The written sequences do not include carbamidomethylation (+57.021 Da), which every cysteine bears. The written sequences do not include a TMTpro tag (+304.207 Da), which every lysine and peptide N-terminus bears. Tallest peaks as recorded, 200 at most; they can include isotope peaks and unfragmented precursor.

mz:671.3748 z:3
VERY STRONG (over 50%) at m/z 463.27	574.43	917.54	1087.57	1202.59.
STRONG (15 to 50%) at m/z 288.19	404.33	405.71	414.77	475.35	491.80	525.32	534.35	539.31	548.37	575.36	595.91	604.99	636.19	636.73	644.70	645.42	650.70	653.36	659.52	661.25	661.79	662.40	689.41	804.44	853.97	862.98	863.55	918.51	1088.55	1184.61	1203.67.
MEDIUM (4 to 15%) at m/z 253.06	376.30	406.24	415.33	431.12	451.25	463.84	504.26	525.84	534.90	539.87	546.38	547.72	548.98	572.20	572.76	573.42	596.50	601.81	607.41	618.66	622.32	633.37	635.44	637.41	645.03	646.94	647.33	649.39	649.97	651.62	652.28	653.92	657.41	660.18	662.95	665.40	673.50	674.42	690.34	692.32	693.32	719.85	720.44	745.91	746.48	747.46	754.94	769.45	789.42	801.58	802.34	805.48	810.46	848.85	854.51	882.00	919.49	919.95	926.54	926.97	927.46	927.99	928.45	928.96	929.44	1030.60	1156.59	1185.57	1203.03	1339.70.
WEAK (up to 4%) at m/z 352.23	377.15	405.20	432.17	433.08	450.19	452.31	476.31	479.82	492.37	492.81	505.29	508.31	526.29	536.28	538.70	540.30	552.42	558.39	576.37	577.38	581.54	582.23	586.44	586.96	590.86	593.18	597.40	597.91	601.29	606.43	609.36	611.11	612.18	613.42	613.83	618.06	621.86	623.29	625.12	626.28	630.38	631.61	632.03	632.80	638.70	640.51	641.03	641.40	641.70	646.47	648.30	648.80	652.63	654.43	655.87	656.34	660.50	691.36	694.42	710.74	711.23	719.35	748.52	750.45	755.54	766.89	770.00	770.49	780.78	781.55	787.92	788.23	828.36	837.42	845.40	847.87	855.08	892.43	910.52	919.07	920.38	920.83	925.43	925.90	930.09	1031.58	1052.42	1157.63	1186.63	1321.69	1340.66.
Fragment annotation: 575.36 y5, 689.41 y6 +N, 804.44 y7 +D, 917.54 y8 +I, 1030.60 y9 +I, 1087.57 y10 +G, 1202.59 y11 +N(deam), 1339.70 y12 +H, 404.33 b1 +V, 475.35 b2 +A, 574.43 b3 +V, 673.50 b4 +V, 810.46 b5 +H, 405.71 b5++, 463.27 b6++ +N(deam), 491.80 b7++ +G, 548.37 b8++ +I, 604.99 b9++ +I, 662.40 b10++ +D, 862.98 b14++, 1184.61 y11-H2O, 595.91 b9-H2O++, 653.36 b10-H2O++, 853.97 b14-H2O++, 376.30 a1, 288.19 y2 or y5++, 719.85 y13++ or b11++, 665.40 p-H2O+++, 405.20 b1 M+1, 476.31 b2 M+1, 576.37 y5 M+1, 690.34 y6 M+1, 805.48 y7 M+1, 918.51 y8 M+1, 1031.58 y9 M+1, 1088.55 y10 M+1, 1185.57 y11-H2O M+1, 1340.66 y12 M+1
Sequences that fit:
* VAVVHN(deam)GIIDNASELR - 99%
Modifications: deamidation on N6
Elemental formula: C81[13C]7H147N23[15N]2O28
Calculated monoisotopic mass: 2011.1023 Da
Matched intensity: 50%
Bonds covered: 12 of 15
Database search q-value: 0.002
Protein's organism: Streptomyces formicae
Precursor neutral mass: 2011.103 Da

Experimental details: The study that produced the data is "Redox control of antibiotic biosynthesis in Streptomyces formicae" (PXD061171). Source organism: Streptomyces formicae. Protein digestion was performed with trypsin. Peptides were fragmented with CID and the spectra were recorded on Orbitrap Eclipse. Expect fragment mass errors of up to 0.5 m/z.